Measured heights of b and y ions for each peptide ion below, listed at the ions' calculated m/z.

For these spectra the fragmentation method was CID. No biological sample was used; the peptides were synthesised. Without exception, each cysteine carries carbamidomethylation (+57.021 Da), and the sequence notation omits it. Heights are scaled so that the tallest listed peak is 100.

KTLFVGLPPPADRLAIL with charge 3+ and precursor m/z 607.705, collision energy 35
245.186	4	y2
380.242	2	b7 2+
429.307	9	y4
434.766	1	y8 2+
477.295	7	b9 2+
483.293	4	y9 2+
531.819	100	y10 2+
561.340	2	b11 2+
589.371	6	b5
646.392	4	b6
666.406	1	y13 2+
696.904	2	b13 2+
753.446	3	b14 2+
759.476	64	b7
771.472	2	y7
788.964	33	b15 2+
845.506	47	b16 2+
847.006	15	y16 2+
856.529	3	b8
868.525	11	y8
965.578	10	y9
1062.631	3	y10

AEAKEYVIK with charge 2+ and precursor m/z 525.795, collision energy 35
200.613	3	b4 2+
201.087	8	b2
260.197	8	y2
272.124	2	b3
326.189	1	y5 2+
359.265	2	y3
390.237	2	y6 2+
400.219	1	b4
425.755	100	y7 2+
490.277	7	y8 2+
651.371	17	y5
692.325	2	b6
779.466	8	y6
791.393	11	b7
850.503	19	y7
904.477	12	b8

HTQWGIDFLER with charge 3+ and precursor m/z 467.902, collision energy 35
175.119	5	y1
277.130	5	b4 2+
282.661	15	y4 2+
304.162	23	y2
305.640	35	b5 2+
340.174	37	y5 2+
362.182	82	b6 2+
367.172	5	b3
396.716	14	y6 2+
417.246	36	y3
419.696	17	b7 2+
425.227	6	y7 2+
493.230	20	b8 2+
518.267	3	y8 2+
549.772	30	b9 2+
553.252	9	b4
564.314	32	y4
610.273	65	b5
614.293	9	b10 2+
679.341	100	y5
723.357	28	b6
792.425	9	y6
838.384	14	b7
849.446	3	y7
985.453	3	b8

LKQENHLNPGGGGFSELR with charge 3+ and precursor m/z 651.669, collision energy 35
242.186	3	b2
288.203	9	y2
370.245	2	b3
375.698	1	b6 2+
432.240	6	b7 2+
488.746	100	y10 2+
499.287	2	b4
504.278	6	y4
537.788	12	b9 2+
545.767	8	y11 2+
566.299	15	b10 2+
594.810	9	b11 2+
602.309	2	y12 2+
613.330	6	b5
623.320	9	b12 2+
670.839	3	y13 2+
708.367	8	y6
725.365	6	b14 2+
727.860	7	y14 2+
750.389	5	b6
765.389	8	y7
768.881	2	b15 2+
792.382	6	y15 2+
822.410	18	y8
833.403	16	b16 2+
856.411	29	y16 2+
863.473	10	b7
879.432	12	y9
889.945	2	b17 2+
920.458	2	y17 2+
976.485	39	y10
977.516	37	b8
1090.528	6	y11

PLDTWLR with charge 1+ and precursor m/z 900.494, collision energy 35
288.203	3	y2
326.171	5	b3
427.219	4	b4
474.282	3	y3
575.330	100	y4
613.298	6	b5
690.357	8	y5
726.382	5	b6
803.441	2	y6